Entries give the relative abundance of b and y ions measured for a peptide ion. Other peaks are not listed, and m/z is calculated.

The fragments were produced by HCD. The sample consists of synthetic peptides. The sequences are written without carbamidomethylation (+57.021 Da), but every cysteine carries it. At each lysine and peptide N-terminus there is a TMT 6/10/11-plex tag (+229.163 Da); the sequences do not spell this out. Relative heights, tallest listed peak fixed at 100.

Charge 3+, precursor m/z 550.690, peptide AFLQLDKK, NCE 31
301.207	16	b1
367.270	100	y2++
376.276	8	y1
424.784	8	y3++
448.276	14	b2
481.326	8	y4++
545.355	20	y5++
561.360	10	b3
601.897	18	y6++
637.897	6	b7++
675.431	34	y7++
689.418	12	b4
733.534	2	y2
802.502	4	b5
917.529	46	b6
961.645	4	y4

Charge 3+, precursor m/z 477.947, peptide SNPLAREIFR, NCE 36
175.119	44	y1
317.202	5	b1
322.187	5	y2
431.245	100	b2
434.764	8	b6++
435.271	13	y3
499.285	23	b7++
501.298	10	y8++
528.298	3	b3
555.827	15	b8++
558.320	5	y9++
564.314	15	y4
629.361	15	b9++
641.382	8	b4
712.419	3	b5

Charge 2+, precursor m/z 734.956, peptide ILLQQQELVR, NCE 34
175.119	58	y1
274.187	6	y2
343.254	100	b1
387.271	27	y3
456.338	64	b2
516.314	7	y4
569.422	47	b3
644.373	9	y5
697.481	36	b4
772.431	19	y6
825.540	23	b5
900.490	34	y7
953.598	14	b6
1013.574	40	y8
1082.641	31	b7
1126.658	79	y9
1195.725	17	b8
1294.793	13	b9